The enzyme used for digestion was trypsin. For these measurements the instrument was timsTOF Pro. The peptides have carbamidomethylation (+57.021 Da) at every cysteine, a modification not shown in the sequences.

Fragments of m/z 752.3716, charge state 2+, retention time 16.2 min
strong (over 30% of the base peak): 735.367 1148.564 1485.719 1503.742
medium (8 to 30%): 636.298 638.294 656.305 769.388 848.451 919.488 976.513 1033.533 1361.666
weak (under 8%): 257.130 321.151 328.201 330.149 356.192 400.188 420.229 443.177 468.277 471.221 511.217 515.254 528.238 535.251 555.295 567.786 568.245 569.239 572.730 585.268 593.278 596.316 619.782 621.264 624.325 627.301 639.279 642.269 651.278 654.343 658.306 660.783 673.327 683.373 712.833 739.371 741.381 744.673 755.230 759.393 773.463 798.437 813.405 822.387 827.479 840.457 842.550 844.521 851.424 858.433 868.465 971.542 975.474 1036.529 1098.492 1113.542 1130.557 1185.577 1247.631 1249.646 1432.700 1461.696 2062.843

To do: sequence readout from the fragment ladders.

A neutral mass of 1502.729 Da follows from the precursor at m/z 752.3716 with charge 2+.

Reading the y ions from the C-terminus, with water plus a proton (19.018) as the start:
y 420.229: +401.211 = a gap, not read here
y 535.251: +115.022 = D
y 636.298: +101.047 = T
y 735.367: +99.069 = V
y 848.451: +113.084 = L/I
y 919.488: +71.037 = A
y 976.513: +57.025 = G
y 1033.533: +57.020 = G
y 1148.564: +115.031 = D
y 1247.631: +99.067 = V
y 1361.666: +114.035 = N
y 1432.700: +71.034 = A
MH+ minus the last y ion: 71.04 = A

Start at 1.007 (a proton) and follow the b series from the N-terminus:
b 257.130: +256.123 = a gap consistent with Q + Q
b 356.192: +99.062 = V
b 471.221: +115.029 = D
b 528.238: +57.017 = G
b 585.268: +57.030 = G
b 656.305: +71.037 = A
b 769.388: +113.083 = L/I
b 868.465: +99.077 = V
b 1185.577: +317.112 = a mass that would fit M + W
Last b ion to MH+ minus water: 300.15 = a gap, not read here

Across the two ladders, b 1185.577 to the complement of y 420.229: 101.06 = T

So far the sequence reads AANVDGGALVTDT[gap 300.15], with masses in place of the unread parts. Mass does not tell L from I, so L stands for either.

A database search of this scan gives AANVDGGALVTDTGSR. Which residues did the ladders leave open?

GSR weighs 300.155, for the gap of 300.15.
The whole peptide comes to 1502.732 Da, against 1502.729 measured.

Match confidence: 99%
Identified fragments: [(420.229, "y4"), (535.251, "y5"), (636.298, "y6"), (735.367, "y7"), (848.451, "y8"), (919.488, "y9"), (976.513, "y10"), (1033.533, "y11"), (1148.564, "y12"), (1247.631, "y13"), (624.325, "y13++"), (1361.666, "y14"), (1432.700, "y15"), (257.130, "b3"), (356.192, "b4"), (471.221, "b5"), (528.238, "b6"), (585.268, "b7"), (656.305, "b8"), (769.388, "b9"), (868.465, "b10"), (1185.577, "b13"), (1130.557, "y12-H2O"), (511.217, "b6-NH3"), (568.245, "b7-NH3"), (638.294, "b8-H2O"), (639.279, "b8-NH3"), (851.424, "b10-NH3"), (328.201, "a4"), (840.457, "a10"), (1503.742, "p"), (400.188, "int ANVD")]